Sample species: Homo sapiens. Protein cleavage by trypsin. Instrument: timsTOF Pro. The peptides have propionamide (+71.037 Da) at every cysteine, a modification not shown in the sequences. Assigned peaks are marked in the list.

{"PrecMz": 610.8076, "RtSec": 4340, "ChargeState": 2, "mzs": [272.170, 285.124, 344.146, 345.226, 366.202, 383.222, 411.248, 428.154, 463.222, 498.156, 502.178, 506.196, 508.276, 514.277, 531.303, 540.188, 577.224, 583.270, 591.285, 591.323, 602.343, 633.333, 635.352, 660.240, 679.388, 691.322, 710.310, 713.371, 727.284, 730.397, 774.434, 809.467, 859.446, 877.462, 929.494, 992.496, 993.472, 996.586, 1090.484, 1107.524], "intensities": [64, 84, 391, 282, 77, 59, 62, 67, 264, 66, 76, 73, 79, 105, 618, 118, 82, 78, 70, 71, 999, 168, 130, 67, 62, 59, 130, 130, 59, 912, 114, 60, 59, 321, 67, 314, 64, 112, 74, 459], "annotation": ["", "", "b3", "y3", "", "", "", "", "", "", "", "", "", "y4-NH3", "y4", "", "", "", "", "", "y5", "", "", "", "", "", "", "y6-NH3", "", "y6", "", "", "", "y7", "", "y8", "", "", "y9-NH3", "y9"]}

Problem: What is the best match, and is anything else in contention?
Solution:
1. LDDFQAWLGR (confidence 99%)

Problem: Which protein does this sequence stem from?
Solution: Spectrin beta chain, non-erythrocytic 2 (SPTBN2, O15020), residues 1074 to 1083.